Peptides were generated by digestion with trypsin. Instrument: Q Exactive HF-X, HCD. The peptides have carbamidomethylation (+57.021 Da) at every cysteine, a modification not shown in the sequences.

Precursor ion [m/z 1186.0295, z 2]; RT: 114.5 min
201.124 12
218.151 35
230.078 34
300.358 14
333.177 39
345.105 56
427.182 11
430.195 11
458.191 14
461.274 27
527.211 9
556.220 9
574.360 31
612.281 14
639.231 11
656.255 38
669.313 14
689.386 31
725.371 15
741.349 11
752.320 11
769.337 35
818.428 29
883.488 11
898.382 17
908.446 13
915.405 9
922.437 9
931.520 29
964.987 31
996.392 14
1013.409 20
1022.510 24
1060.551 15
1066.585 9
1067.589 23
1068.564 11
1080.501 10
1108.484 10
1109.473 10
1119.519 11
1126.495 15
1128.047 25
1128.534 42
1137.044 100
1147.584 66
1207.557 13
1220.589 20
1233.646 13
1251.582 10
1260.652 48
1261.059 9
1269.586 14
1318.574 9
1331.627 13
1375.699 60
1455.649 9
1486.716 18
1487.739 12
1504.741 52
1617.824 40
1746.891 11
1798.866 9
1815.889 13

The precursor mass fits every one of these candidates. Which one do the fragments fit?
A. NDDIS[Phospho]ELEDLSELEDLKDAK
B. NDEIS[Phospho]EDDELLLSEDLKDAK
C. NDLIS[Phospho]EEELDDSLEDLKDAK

A = NDDIS[Phospho]ELEDLSELEDLKDAK. The counts of b and y ions that match are 15 for A, 7 for B and 8 for C.

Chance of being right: 0.99
Explained peaks: 201.124: y2-NH3 | 218.151: y2 | 230.078: b2 | 333.177: y3 | 345.105: b3 | 430.195: a4 | 458.191: b4 | 461.274: y4 | 527.211: b5-H3PO4 | 574.360: y5 | 656.255: b6-H3PO4 | 689.386: y6 | 769.337: b7-H3PO4 | 818.428: y7 | 898.382: b8-H3PO4 | 908.446: y16-H3PO4^2 | 931.520: y8 | 964.987: y17-H3PO4^2 | 1013.409: b9-H3PO4 | 1022.510: y18-H3PO4^2 | 1060.551: y9 | 1126.495: b10-H3PO4 | 1137.044: p-H3PO4^2 | 1147.584: y10 | 1375.699: y12 | 1455.649: b13-H3PO4 | 1486.716: y13-H2O | 1504.741: y13 | 1617.824: y14 | 1815.889: y16-H3PO4